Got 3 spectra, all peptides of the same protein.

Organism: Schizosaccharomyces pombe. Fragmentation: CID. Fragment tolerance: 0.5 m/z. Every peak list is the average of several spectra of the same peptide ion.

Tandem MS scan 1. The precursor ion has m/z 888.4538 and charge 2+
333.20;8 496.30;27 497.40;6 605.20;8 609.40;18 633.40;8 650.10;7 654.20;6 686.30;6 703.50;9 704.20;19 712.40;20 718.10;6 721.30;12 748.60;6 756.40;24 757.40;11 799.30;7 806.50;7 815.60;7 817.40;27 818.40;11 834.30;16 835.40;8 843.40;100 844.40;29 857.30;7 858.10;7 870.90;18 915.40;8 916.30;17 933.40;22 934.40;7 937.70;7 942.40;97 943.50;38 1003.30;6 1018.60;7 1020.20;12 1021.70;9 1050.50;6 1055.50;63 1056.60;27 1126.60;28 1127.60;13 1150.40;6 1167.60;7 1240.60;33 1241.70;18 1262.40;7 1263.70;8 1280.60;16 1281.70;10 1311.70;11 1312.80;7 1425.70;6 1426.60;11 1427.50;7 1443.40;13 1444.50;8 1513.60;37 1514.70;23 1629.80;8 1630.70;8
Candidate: YVSDANAIVSFLYWK
Match probability: 0.99
Lower-ranked matches: nothing close
Marked peaks: 843.40 y6 | 942.40 y7 | 1055.50 y8 | 943.50 y7 isotope | 1513.60 y13 | 1240.60 y10 | 844.40 y6 isotope | 1126.60 y9 | 496.30 y3 | 817.40 b8-NH3 | 1056.60 y8 isotope | 756.40 y5 | 1514.70 y13 isotope | 933.40 b9 | 704.20 b7-NH3 | 609.40 y4 | 1241.70 y10 isotope | 916.30 b9-NH3 | 834.30 b8 | 1280.60 b12 | 1127.60 y9 isotope | 721.30 b7 | 757.40 y5 isotope | 1426.60 y12 or b13-NH3 | 1311.70 y11 | 818.40 b8-NH3 isotope | 1281.70 b12 isotope | 835.40 b8 isotope | 1629.80 b14 | 333.20 y2 | 1263.70 b12-NH3 | 915.40 b9-H2O | 1630.70 b14 isotope | 934.40 b9 isotope | 1167.60 b11 | 650.10 b6 | 1312.80 y11 isotope | 1425.70 b13-H2O | 1003.30 b10-NH3 | 1150.40 b11-NH3 | 497.40 y3 isotope

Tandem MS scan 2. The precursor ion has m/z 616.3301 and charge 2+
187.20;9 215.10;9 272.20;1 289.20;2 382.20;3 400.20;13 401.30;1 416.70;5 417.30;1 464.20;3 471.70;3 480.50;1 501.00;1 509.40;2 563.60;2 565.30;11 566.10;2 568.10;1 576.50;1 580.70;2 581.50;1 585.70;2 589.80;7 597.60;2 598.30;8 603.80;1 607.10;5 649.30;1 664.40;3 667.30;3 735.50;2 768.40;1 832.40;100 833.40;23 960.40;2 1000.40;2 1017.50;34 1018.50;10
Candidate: TLGQPAVTSTEK
Match probability: 0.99
Lower-ranked matches: nothing close
Marked peaks: 832.40 y8 | 1017.50 y10 | 833.40 y8 isotope | 400.20 b4 | 565.30 y5 | 1018.50 y10 isotope | 215.10 b2 | 187.20 a2 | 416.70 y8++ | 667.30 b7 | 382.20 b4-H2O | 464.20 y4 | 471.70 y9-H2O++ | 664.40 y6 | 509.40 y10++ | 768.40 b8 | 401.30 b4 isotope | 649.30 b7-H2O

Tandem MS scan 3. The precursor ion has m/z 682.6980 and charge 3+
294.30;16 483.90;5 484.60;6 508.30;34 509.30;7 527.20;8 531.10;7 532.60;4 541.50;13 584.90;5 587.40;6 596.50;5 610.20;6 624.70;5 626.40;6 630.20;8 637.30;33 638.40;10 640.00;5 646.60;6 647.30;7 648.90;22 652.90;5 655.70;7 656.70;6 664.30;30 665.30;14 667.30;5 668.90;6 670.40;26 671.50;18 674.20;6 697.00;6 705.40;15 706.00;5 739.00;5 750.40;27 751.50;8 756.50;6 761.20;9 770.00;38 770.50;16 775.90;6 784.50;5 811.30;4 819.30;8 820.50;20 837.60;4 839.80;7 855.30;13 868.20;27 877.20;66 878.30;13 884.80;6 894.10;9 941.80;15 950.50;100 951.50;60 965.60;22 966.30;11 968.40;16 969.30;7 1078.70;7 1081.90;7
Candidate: TKEDFAYLLSQLETIFK
Match probability: 0.99
Lower-ranked matches: nothing close
Marked peaks: 950.50 b16++ | 877.20 b15++ | 770.00 b13++ | 508.30 y4 | 637.30 y5 | 664.30 a6 | 750.40 y6 | 648.90 b11++ | 965.60 y8 | 820.50 b14++ | 968.40 b8 | 705.40 b12++ | 541.50 b9++ | 855.30 b7 | 638.40 y5 isotope | 751.50 y6 isotope | 1078.70 y9 | 509.30 y4 isotope | 969.30 b8 isotope | 484.60 b8++ | 584.90 b10++ | 596.50 y10++

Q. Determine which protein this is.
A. Probable methionine--tRNA ligase, cytoplasmic (rar1, Q9UUF2).

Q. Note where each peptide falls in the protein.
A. YVSDANAIVSFLYWK (57-71), TKEDFAYLLSQLETIFK (104-120), TLGQPAVTSTEK (179-190).

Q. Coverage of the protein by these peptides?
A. Together they cover 44 out of 782 residues (6%).